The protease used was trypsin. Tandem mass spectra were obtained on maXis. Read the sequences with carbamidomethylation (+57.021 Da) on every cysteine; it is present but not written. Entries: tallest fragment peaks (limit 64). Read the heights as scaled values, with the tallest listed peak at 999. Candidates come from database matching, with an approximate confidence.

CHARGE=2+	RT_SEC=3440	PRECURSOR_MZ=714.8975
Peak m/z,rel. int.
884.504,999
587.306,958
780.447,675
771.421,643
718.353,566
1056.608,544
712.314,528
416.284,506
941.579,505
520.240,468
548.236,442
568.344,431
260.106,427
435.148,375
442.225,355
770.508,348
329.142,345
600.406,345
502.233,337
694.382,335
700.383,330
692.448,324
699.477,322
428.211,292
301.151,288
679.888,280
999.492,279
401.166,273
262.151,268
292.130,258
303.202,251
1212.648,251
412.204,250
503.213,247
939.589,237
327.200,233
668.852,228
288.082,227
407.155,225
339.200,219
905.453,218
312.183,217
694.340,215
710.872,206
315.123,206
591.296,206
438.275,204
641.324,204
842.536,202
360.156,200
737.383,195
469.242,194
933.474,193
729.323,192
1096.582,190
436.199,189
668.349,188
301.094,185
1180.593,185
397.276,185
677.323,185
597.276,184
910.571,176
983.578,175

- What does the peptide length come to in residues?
  15 amino acid residues.

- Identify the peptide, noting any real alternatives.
  GAMLDGNAVAILVGK
Conf.: 0.99

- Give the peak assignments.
  1056.61 (y11), 712.31 (b8-H2O), 416.28 (y4), 941.58 (y10), 260.11 (b3), 770.51 (y8), 600.41 (y6), 699.48 (y7), 303.20 (y3)